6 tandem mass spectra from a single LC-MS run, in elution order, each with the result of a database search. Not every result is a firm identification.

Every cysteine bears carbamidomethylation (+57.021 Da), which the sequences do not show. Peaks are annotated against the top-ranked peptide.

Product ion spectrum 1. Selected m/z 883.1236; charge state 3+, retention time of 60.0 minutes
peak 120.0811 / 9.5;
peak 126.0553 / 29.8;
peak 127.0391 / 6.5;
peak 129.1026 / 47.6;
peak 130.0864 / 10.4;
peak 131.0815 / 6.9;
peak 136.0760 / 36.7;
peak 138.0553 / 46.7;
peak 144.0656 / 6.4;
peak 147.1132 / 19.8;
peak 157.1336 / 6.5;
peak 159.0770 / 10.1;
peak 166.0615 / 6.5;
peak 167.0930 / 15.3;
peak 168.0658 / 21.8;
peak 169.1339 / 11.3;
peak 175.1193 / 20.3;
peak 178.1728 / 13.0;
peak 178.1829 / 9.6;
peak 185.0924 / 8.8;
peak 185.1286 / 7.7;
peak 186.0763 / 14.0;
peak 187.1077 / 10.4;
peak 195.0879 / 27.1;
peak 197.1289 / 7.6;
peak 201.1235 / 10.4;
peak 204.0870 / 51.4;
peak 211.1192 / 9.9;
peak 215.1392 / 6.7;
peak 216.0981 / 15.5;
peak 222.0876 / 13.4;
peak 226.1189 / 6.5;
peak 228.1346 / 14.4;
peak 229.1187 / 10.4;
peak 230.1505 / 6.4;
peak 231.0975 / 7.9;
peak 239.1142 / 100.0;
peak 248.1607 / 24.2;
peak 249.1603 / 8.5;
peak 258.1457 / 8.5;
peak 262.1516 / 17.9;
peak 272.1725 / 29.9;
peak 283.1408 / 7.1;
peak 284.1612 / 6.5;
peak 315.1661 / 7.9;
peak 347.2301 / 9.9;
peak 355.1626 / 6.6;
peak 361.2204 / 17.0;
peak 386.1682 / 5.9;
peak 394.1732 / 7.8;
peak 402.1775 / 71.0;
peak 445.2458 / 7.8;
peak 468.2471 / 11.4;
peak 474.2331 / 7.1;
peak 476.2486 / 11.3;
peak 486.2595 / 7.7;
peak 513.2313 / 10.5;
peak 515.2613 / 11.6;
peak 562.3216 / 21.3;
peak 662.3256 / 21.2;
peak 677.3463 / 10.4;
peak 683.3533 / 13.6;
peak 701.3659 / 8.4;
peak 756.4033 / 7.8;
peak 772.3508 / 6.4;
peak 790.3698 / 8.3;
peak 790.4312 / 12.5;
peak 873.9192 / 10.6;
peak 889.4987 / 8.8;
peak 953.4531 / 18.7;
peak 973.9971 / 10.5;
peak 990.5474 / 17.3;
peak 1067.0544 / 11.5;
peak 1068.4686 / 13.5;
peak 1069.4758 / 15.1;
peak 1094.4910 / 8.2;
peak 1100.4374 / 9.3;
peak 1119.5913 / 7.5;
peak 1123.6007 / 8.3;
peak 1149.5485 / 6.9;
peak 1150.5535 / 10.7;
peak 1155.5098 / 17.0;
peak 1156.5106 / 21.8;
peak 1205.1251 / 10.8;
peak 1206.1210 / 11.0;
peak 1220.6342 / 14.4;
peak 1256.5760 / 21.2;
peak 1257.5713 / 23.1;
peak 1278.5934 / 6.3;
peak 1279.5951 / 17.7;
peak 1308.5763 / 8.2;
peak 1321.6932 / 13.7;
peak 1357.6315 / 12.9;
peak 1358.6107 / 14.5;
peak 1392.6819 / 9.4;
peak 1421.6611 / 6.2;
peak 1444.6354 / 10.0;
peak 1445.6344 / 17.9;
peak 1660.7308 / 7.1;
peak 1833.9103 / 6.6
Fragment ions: 147.1132 -> y1 +K | 248.1607 -> y2 +T | 347.2301 -> y3 +V | 562.3216 -> y5 +SQ | 677.3463 -> y6 +D | 790.4312 -> y7 +L | 889.4987 -> y8 +V | 990.5474 -> y9 +T | 1119.5913 -> y10 +E | 1220.6342 -> y11 +T | 1321.6932 -> y12 +T | 1833.9103 -> y17 | 973.9971 -> y18++ +L | 1067.0544 -> y20++ +SV | 1123.6007 -> y21++ +I | 1205.1251 -> y22++ +Y | 239.1142 -> b2 +TH | 402.1775 -> b3 +Y | 515.2613 -> b4 +I | 701.3659 -> b6 +SV | 129.1026 -> y1-H2O | 130.0864 -> y1-NH3 | 230.1505 -> y2-H2O | 683.3533 -> b6-H2O | 211.1192 -> a2 | 283.1408 -> int. N[-17.0265]GK | 315.1661 -> int. SQV | 136.0760 -> imm. Y
Matches:
  THYISVLTEN[-17.0265]GKTTETVLDSQVTK [70%]
  something else [30%]

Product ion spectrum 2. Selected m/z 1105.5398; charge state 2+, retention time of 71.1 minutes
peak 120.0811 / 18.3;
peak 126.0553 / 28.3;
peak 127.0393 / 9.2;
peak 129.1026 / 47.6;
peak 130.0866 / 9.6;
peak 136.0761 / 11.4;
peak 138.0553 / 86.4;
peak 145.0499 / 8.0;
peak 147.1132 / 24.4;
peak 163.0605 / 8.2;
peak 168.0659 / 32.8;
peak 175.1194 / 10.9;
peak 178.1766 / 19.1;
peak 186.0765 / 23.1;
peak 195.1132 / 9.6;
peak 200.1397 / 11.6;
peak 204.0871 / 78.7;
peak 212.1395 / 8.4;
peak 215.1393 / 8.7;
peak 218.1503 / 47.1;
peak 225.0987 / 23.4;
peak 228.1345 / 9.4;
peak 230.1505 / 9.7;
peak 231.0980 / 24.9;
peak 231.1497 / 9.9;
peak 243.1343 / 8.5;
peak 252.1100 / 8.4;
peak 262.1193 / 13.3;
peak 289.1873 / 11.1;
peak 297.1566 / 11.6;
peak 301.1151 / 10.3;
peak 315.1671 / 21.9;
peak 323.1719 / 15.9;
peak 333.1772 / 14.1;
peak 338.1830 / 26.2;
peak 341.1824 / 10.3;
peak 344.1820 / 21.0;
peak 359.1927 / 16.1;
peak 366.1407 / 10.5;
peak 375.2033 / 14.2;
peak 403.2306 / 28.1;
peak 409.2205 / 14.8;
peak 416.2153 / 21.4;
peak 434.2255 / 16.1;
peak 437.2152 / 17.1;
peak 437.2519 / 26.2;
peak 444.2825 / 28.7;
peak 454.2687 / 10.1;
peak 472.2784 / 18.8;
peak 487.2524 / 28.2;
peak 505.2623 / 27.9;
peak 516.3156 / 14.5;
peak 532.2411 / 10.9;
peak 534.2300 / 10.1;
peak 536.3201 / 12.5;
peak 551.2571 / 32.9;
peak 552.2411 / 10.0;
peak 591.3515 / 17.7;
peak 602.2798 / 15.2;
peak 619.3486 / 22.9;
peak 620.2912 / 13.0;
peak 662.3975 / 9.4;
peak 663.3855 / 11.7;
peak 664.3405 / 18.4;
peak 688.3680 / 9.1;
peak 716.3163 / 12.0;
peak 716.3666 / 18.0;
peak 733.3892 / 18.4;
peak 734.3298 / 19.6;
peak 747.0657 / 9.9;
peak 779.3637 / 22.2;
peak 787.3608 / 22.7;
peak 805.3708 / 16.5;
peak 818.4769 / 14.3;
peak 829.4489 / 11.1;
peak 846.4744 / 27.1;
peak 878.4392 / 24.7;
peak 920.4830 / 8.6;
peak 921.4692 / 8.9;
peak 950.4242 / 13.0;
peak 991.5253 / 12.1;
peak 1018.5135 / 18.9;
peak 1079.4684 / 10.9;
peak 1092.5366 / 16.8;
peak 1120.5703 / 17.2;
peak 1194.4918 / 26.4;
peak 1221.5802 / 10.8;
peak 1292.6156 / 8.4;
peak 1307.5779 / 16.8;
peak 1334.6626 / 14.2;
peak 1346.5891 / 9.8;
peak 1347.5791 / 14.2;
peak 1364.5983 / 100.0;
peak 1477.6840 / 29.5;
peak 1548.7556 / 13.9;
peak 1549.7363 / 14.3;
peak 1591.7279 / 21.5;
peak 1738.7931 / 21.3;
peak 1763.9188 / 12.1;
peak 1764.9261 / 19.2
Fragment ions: no ion series assigned
Matches: unknown

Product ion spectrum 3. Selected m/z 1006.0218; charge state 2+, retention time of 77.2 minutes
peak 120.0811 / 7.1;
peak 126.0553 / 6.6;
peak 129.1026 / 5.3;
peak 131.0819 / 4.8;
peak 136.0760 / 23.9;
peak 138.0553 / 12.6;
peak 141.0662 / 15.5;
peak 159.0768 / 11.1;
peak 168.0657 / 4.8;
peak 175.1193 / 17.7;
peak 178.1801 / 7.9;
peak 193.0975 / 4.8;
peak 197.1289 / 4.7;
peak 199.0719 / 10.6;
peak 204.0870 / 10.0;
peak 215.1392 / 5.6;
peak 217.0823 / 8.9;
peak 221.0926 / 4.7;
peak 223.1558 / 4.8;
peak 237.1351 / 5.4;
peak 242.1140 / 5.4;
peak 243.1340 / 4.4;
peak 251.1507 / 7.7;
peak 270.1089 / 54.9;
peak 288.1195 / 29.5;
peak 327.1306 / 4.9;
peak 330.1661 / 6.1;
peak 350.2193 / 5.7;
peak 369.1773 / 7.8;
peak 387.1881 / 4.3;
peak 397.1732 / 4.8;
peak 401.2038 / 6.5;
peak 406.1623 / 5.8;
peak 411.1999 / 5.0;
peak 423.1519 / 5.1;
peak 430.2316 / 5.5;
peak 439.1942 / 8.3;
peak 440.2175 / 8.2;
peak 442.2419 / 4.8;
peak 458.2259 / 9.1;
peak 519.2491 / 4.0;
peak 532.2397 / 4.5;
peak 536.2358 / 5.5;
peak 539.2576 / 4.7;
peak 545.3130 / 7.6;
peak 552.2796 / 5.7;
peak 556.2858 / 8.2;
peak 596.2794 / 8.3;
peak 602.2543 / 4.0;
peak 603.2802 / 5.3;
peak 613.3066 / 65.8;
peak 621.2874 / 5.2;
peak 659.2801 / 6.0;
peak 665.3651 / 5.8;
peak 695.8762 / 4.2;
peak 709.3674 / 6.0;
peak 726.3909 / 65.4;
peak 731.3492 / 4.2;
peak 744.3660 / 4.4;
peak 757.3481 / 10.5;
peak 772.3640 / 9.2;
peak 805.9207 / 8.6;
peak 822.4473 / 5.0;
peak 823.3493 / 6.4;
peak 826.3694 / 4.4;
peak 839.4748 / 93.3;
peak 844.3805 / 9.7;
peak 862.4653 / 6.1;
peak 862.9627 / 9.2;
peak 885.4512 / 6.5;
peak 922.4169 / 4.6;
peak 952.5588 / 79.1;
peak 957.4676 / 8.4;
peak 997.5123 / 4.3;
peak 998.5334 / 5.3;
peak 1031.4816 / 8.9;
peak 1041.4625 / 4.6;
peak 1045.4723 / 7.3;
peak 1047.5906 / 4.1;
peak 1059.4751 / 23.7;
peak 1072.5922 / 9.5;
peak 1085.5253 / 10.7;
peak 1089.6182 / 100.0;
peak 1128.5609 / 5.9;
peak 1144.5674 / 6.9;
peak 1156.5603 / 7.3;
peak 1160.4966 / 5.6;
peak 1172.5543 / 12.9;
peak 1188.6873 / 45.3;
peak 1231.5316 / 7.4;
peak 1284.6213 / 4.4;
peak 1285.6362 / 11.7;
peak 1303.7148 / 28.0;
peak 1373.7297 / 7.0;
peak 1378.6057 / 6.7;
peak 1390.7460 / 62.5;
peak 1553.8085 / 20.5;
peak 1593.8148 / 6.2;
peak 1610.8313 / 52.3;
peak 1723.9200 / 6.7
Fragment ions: 175.1193 -> y1 +R | 442.2419 -> y4 +D[-18.0106]GL | 556.2858 -> y5 +N | 613.3066 -> y6 +G | 726.3909 -> y7 +L | 839.4748 -> y8 +L | 952.5588 -> y9 +L | 1089.6182 -> y10 +H | 545.3130 -> y10++ | 1188.6873 -> y11 +V | 1303.7148 -> y12 +D | 1390.7460 -> y13 +S | 695.8762 -> y13++ | 1553.8085 -> y14 +Y | 1610.8313 -> y15 +G | 805.9207 -> y15++ | 1723.9200 -> y16 +L | 862.4653 -> y16++ | 159.0768 -> b2 +AS | 288.1195 -> b3 +E | 401.2038 -> b4 +L | 458.2259 -> b5 +G | 621.2874 -> b6 +Y | 823.3493 -> b8 +SD | 922.4169 -> b9 +V | 1059.4751 -> b10 +H | 1172.5543 -> b11 +L | 1285.6362 -> b12 +L | 539.2576 -> y5-NH3 | 596.2794 -> y6-NH3 | 709.3674 -> y7-NH3 | 822.4473 -> y8-NH3 | 1072.5922 -> y10-NH3 | 1373.7297 -> y13-NH3 | 1593.8148 -> y15-NH3 | 141.0662 -> b2-H2O | 270.1089 -> b3-H2O | 440.2175 -> b5-H2O | 603.2802 -> b6-H2O | 1041.4625 -> b10-H2O | 131.0819 -> a2 | 430.2316 -> a5 | 1031.4816 -> a10 | 1144.5674 -> a11 | 997.5123 -> p-NH3++ | 193.0975 -> int. GY-CO | 199.0719 -> int. SE-H2O | 215.1392 -> int. EL-CO | 217.0823 -> int. SE | 221.0926 -> int. GY | 223.1558 -> int. HL-CO | 237.1351 -> int. VH | 243.1340 -> int. EL | 251.1507 -> int. HL | 330.1661 -> int. SEL | 350.2193 -> int. VHL | 387.1881 -> int. SELG | 423.1519 -> int. GYSD | 439.1942 -> int. SDVH | 136.0760 -> imm. Y | 862.9627 -> y16++ isotope
Matches:
  ASELGYSDVHLLLGND[-18.0106]GLR [85%]
  something else [15%]

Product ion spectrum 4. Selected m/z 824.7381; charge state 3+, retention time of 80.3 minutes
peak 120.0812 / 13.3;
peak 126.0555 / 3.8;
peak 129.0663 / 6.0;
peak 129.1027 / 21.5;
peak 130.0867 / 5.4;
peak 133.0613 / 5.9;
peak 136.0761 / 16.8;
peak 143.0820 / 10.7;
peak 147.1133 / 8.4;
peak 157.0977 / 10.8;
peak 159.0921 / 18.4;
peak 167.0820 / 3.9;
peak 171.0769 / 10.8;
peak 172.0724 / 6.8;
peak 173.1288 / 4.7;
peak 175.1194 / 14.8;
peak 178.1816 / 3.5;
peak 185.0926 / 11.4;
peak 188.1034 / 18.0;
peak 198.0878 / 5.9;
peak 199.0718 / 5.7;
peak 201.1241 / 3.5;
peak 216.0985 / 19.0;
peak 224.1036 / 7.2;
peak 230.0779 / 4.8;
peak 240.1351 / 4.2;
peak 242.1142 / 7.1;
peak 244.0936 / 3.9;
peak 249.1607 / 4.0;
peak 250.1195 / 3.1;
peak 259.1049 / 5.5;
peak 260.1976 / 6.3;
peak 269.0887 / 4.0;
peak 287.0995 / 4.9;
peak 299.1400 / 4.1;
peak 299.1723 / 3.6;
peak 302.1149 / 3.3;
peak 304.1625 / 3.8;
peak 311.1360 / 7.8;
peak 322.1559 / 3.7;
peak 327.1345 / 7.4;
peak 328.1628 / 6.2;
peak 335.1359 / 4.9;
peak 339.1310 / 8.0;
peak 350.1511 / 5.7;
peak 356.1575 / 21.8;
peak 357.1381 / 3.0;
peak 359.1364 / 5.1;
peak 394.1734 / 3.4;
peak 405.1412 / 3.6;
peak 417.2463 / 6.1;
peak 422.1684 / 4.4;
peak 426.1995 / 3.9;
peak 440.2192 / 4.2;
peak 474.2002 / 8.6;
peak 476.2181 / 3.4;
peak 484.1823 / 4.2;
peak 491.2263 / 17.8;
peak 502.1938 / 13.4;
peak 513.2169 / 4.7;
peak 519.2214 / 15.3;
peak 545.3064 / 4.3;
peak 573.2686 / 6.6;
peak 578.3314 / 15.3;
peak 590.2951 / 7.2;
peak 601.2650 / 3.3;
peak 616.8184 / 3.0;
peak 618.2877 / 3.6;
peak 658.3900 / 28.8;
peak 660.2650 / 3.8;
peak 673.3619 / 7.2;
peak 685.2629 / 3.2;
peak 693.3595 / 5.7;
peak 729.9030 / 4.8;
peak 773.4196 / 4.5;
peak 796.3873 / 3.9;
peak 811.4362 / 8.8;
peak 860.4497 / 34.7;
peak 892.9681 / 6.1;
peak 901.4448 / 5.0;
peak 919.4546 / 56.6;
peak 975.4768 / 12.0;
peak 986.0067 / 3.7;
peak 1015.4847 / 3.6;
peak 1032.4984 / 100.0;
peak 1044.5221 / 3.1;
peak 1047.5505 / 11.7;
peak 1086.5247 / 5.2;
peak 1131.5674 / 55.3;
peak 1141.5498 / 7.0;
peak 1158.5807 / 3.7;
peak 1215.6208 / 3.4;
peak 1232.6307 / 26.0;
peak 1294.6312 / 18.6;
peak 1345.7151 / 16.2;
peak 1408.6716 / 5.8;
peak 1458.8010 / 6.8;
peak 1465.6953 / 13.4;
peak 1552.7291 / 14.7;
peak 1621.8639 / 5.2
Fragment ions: 147.1133 -> y1 +K | 260.1976 -> y2 +L | 578.3314 -> y6 | 693.3595 -> y7 +D | 919.4546 -> y9 +PE | 1047.5505 -> y10 +K | 1232.6307 -> y12 +GQ | 616.8184 -> y12++ | 1345.7151 -> y13 +L | 673.3619 -> y13++ | 1458.8010 -> y14 +I | 729.9030 -> y14++ | 1621.8639 -> y15 +Y | 811.4362 -> y15++ | 892.9681 -> y16++ +Y | 986.0067 -> y17++ +W | 216.0985 -> b2 +NT | 502.1938 -> b5 +NGD | 129.1027 -> y1-H2O | 130.0867 -> y1-NH3 | 901.4448 -> y9-H2O | 1158.5807 -> y11-NH3 | 198.0878 -> b2-H2O | 199.0718 -> b2-NH3 | 484.1823 -> b5-H2O | 188.1034 -> a2 | 172.0724 -> int. GGG | 230.0779 -> int. DGG | 287.0995 -> int. NGD | 299.1723 -> int. LGQ | 359.1364 -> int. GDW | 440.2192 -> int. YYI | 513.2169 -> int. WYY | 120.0812 -> imm. F | 136.0761 -> imm. Y | 159.0921 -> imm. W
Matches:
  NTNGDWYYILGQKPEDGGGFLK [99%]

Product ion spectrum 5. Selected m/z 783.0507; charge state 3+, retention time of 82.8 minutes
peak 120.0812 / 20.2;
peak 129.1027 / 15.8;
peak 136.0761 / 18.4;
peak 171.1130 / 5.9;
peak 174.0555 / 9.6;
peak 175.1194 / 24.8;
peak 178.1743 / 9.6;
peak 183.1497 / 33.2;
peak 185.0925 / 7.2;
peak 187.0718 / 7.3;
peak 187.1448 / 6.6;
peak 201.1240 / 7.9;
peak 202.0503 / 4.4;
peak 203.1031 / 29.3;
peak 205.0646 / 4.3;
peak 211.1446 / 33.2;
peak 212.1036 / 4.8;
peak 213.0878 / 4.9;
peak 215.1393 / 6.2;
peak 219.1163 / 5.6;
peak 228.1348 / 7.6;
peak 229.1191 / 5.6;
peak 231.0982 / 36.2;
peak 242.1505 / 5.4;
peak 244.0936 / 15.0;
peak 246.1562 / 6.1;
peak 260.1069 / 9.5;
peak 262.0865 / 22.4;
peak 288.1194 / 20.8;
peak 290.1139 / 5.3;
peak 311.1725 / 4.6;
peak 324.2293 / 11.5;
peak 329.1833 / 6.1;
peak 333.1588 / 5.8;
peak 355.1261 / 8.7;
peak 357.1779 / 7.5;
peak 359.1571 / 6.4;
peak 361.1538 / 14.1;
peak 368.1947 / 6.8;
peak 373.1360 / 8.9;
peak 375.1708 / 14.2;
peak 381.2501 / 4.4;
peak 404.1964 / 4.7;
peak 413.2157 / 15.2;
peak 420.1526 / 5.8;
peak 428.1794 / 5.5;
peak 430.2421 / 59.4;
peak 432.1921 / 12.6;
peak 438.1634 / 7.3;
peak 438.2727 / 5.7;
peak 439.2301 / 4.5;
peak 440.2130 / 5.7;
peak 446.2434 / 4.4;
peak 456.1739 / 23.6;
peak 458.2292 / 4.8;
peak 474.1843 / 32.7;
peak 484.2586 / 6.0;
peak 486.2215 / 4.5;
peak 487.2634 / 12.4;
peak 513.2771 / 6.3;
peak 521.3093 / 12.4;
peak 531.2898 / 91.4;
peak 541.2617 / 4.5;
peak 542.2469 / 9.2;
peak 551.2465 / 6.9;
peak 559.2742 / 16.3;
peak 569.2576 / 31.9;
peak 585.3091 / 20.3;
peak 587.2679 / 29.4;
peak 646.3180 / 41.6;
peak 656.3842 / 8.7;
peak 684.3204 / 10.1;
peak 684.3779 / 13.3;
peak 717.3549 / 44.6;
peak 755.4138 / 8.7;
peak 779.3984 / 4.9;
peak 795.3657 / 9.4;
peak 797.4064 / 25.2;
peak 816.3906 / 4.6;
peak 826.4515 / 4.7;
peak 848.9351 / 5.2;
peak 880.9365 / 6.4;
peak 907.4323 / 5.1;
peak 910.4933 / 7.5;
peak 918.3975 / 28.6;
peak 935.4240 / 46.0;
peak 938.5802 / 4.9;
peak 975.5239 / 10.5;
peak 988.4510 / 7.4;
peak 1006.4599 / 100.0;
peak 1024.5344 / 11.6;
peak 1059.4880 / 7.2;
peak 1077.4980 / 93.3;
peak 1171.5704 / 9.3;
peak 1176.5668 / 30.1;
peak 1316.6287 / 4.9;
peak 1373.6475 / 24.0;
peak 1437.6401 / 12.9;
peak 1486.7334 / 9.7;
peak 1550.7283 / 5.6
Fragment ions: 175.1194 -> y1 +R | 246.1562 -> y2 +A | 430.2421 -> y4 +PS | 531.2898 -> y5 +T | 646.3180 -> y6 +D | 717.3549 -> y7 +A | 935.4240 -> y8 +W[+31.9898] | 1006.4599 -> y9 +A | 1077.4980 -> y10 +A | 1176.5668 -> y11 +V | 1437.6401 -> y14 +GGM[+15.9949] | 1550.7283 -> y15 +I | 880.9365 -> y17++ +PI | 231.0982 -> b2 +TE | 288.1194 -> b3 +G | 359.1571 -> b4 +A | 474.1843 -> b5 +D | 587.2679 -> b6 +I | 684.3204 -> b7 +P | 797.4064 -> b8 +I | 910.4933 -> b9 +I | 1024.5344 -> b11 +GG | 1171.5704 -> b12 +M[+15.9949] | 413.2157 -> y4-NH3 | 513.2771 -> y5-H2O | 918.3975 -> y8-NH3 | 988.4510 -> y9-H2O | 1059.4880 -> y10-H2O | 1316.6287 -> y13-CH4SO | 1373.6475 -> y14-CH4SO | 1486.7334 -> y15-CH4SO | 848.9351 -> y17-CH4SO++ | 213.0878 -> b2-H2O | 456.1739 -> b5-H2O | 569.2576 -> b6-H2O | 779.3984 -> b8-H2O | 203.1031 -> a2 | 559.2742 -> a6 | 171.1130 -> int. IG | 183.1497 -> int. IP-CO | 185.0925 -> int. PS | 187.0718 -> int. EG | 201.1240 -> int. DI-CO | 205.0646 -> int. GM[+15.9949] | 211.1446 -> int. IP | 228.1348 -> int. IGG | 229.1191 -> int. DI | 242.1505 -> int. VAA | 244.0936 -> int. GAD | 262.0865 -> int. GGM[+15.9949] | 290.1139 -> int. AW[+31.9898] | 324.2293 -> int. IPI | 357.1779 -> int. GADI | 361.1538 -> int. AAW[+31.9898] | 373.1360 -> int. EGAD | 375.1708 -> int. IGGM[+15.9949] | 381.2501 -> int. PIIG | 432.1921 -> int. AAW[+31.9898]A | 438.2727 -> int. PIIGG | 585.3091 -> int. PIIGGM[+15.9949]
Matches:
  TEGADIPIIGGM[+15.9949]VAAW[+31.9898]ADTPSAR [90%]

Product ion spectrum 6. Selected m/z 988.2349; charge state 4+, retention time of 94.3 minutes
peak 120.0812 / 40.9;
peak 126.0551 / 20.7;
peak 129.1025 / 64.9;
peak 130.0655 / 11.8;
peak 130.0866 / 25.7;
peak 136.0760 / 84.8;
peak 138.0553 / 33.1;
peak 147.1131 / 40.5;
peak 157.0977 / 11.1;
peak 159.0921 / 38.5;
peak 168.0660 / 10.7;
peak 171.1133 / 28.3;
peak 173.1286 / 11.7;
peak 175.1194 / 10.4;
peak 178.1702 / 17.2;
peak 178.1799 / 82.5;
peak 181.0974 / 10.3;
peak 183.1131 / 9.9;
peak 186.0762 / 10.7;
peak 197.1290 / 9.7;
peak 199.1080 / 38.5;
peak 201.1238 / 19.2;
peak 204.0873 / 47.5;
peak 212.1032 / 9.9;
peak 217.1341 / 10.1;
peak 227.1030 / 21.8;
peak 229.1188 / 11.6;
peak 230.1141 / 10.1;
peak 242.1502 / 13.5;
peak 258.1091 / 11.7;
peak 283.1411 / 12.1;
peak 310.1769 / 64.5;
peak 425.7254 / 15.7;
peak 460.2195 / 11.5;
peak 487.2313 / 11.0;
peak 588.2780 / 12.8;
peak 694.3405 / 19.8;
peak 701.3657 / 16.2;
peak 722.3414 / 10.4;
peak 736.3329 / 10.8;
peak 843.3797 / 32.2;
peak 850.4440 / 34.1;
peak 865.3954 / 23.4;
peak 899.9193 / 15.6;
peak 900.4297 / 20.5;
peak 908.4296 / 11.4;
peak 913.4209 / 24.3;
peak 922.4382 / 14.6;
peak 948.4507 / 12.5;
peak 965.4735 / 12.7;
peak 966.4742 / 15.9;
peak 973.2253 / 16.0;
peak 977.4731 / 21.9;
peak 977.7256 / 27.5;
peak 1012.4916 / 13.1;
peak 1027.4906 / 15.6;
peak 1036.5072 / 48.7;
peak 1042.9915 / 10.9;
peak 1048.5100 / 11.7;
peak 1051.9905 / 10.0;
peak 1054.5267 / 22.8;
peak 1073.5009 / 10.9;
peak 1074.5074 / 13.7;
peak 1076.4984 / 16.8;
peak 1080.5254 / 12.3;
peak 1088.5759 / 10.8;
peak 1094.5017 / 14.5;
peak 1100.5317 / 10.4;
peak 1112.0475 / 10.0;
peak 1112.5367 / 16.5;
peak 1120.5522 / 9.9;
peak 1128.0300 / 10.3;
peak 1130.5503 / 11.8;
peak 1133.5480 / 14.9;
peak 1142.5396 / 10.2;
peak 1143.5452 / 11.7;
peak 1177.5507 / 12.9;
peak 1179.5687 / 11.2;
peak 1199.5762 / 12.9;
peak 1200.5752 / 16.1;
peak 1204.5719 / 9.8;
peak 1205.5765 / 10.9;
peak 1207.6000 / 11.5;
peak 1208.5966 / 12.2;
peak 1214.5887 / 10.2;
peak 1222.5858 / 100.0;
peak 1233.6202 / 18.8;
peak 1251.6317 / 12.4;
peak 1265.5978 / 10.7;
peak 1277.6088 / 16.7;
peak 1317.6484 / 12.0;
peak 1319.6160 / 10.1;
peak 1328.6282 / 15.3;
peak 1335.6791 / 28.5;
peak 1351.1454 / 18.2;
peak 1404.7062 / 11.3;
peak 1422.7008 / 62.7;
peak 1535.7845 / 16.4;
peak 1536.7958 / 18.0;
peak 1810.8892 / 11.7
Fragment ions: 147.1131 -> y1 +K | 310.1769 -> y2 +Y | 694.3405 -> y6 | 850.4440 -> y7 +R | 425.7254 -> y7++ | 965.4735 -> y8 +D | 1036.5072 -> y9 +A | 1222.5858 -> y10 +W | 1335.6791 -> y11 +I | 1422.7008 -> y12 +S | 1535.7845 -> y13 +L | 1810.8892 -> y16 +GSM | 1054.5267 -> y19++ +PTV | 900.4297 -> y24+++ | 199.1080 -> b2 +TP | 460.2195 -> b4 +FN | 588.2780 -> b5 +Q | 701.3657 -> b6 +L | 1088.5759 -> b10 | 1251.6317 -> b11 +Y | 865.3954 -> b15++ | 1142.5396 -> b21++ | 129.1025 -> y1-H2O | 130.0866 -> y1-NH3 | 948.4507 -> y8-NH3 | 1204.5719 -> y10-H2O | 1317.6484 -> y11-H2O | 1404.7062 -> y12-H2O | 181.0974 -> b2-H2O | 1233.6202 -> b11-H2O | 913.4209 -> b16-NH3++ | 1133.5480 -> b21-H2O++ | 171.1133 -> a2 | 157.0977 -> int. VG | 173.1286 -> int. TV-CO | 183.1131 -> int. TV-H2O | 201.1238 -> int. TV | 229.1188 -> int. DL | 242.1502 -> int. QL | 487.2313 -> int. PFNQ | 120.0812 -> imm. F | 136.0760 -> imm. Y | 159.0921 -> imm. W | 1205.5765 -> y10-H2O isotope | 1536.7958 -> y13 isotope
Matches:
  TPFNQLASTKYPEVDLPTVGSMLSIWADRPSAEYK and a calcium ion in place of two protons (+37.947 Da), position not fixed by the fragments [90%]

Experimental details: Proteins were proteolysed with trypsin. Mass spectrometer Orbitrap Fusion Lumos, fragmentation HCD.